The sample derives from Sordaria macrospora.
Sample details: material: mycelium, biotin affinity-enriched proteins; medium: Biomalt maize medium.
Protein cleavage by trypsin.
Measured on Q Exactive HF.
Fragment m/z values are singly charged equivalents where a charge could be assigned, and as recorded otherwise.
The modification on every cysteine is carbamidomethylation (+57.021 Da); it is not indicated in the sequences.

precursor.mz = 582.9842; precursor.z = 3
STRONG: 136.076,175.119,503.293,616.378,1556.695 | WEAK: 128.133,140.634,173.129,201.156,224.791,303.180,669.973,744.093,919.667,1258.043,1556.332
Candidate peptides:
  LGPASNYVESLISIQR	fairly high
Mods: none
Explained intensity: 60%
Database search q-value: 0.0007
Protein match: dynamin GTPase (SMACR_08468, A0A8S8ZH50)
Neutral mass: 1745.931 Da
Explained peaks: 175.12 is y_1 +R, 303.18 is y_2 +Q, 503.29 is y_4 +SI, 616.38 is y_5 +I, 136.08 is imm. Y